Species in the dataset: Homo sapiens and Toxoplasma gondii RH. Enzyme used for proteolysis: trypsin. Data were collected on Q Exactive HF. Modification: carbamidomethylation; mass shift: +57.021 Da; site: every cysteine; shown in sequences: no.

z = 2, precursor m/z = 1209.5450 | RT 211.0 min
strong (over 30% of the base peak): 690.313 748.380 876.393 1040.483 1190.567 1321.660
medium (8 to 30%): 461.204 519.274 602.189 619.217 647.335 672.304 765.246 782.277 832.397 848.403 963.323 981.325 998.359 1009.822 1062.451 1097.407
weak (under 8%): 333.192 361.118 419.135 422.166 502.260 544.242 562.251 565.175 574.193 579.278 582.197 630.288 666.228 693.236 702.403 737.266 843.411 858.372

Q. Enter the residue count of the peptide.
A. 20 residues long.

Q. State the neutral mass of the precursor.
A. (m/z − 1.00728) × 2 = 2417.075 Da.

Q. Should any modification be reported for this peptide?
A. Modifications to report: none.

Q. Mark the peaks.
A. 333.19 = y2 +WK | 519.27 = y3 +W | 647.34 = y4 +Q | 748.38 = y5 +T | 1040.48 = y7 +YE | 1321.66 = y10 +IPA | 361.12 = b3 +AEC | 619.22 = b6 +SGN | 782.28 = b7 +Y | 998.36 = b9 +TD | 1097.41 = b10 +V | 1190.57 = y9-H2O | 602.19 = b6-NH3 | 765.25 = b7-NH3 | 981.33 = b9-NH3 | 419.14 = CSGN internal | 422.17 = SGNY internal | 461.20 = PAYE internal | 562.25 = PAYET internal | 690.31 = PAYETQ internal

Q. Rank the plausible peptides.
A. AECSGNYTDVIPAYETQWWK - 0.98

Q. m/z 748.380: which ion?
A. Peak at m/z 748.380, assigned y5: the last 5 residues (TQWWK), charge 1+.

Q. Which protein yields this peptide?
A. SRS38B (BN1205_085760, V5BDH5, Toxoplasma gondii), residues 277 to 296; it is shared, with other genes numbering 1.

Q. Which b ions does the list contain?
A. b3, b6, b7, b9 and b10.